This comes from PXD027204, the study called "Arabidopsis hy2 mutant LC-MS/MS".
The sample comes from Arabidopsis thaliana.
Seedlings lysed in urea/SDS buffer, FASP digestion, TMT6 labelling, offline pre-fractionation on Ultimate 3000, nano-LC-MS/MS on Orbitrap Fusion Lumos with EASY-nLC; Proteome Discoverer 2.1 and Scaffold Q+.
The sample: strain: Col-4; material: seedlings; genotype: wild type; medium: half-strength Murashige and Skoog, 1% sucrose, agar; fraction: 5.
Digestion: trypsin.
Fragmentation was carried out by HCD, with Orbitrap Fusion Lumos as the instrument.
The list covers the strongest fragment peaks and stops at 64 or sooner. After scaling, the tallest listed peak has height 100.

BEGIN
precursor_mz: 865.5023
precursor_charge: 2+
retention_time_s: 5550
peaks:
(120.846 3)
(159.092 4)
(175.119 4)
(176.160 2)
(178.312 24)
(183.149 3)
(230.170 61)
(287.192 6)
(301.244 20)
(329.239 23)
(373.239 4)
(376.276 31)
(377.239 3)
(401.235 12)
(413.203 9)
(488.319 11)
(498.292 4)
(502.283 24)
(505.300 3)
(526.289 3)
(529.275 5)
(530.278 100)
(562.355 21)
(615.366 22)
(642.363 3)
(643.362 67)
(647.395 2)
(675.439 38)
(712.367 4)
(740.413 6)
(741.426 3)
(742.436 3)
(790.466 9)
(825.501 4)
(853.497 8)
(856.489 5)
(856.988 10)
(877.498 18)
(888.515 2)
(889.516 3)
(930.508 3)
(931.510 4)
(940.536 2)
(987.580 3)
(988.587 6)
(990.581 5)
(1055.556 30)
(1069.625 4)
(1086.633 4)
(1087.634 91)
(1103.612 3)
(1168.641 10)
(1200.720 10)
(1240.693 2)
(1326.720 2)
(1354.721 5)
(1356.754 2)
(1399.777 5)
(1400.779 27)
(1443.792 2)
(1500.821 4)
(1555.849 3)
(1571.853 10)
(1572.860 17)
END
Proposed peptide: [TMT6plex]-GNEIPISDLWK[TMT6plex], near certain, 99%
PTMs: a TMT 6/10/11-plex tag on the N-terminus and a TMT 6/10/11-plex tag on K11 | Molecular formula: C74[13C]8H130N16[15N]2O22 | Calculated mass: 1728.9816 Da | Mass error: +4.9 ppm | Matched intensity: 75% | Cleavages seen: 10 of 10 | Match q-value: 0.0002 | Residues the ladder does not order: none
Peak annotations: 376.276 [y(1)]; 562.355 [y(2)]; 675.439 [y(3)]; 790.466 [y(4)]; 877.498 [y(5)]; 990.581 [y(6)]; 1087.634 [y(7)]; 1200.720 [y(8)]; 1443.792 [y(10)]; 287.192 [b(1)]; 401.235 [b(2)]; 530.278 [b(3)]; 643.362 [b(4)]; 740.413 [b(5)]; 853.497 [b(6)]; 940.536 [b(7)]; 1055.556 [b(8)]; 1168.641 [b(9)]; 1354.721 [b(10)]; 1069.625 [y(7)-H2O]; 373.239 [a(2)]; 502.283 [a(3)]; 615.366 [a(4)]; 825.501 [a(6)]; 1326.720 [a(10)]; 856.489 [parent-H2O++]; 856.988 [parent-NH3++]; 413.203 [internal-PISD]; 526.289 [internal-PISDL]; 712.367 [internal-PISDLW]; 159.092 [immonium W]; 230.170 [whole tag]
Further peaks fit a co-eluting peptide: [TMT6plex]-VPTVDVSVVDLTVR, charge 2, m/z 864.51; its peaks: 175.119 [y(1)]; 488.319 [y(4)]; 888.515 [y(8)]; 987.580 [y(9)]; 1240.693 [b(10)]; 1399.777 [y(13)]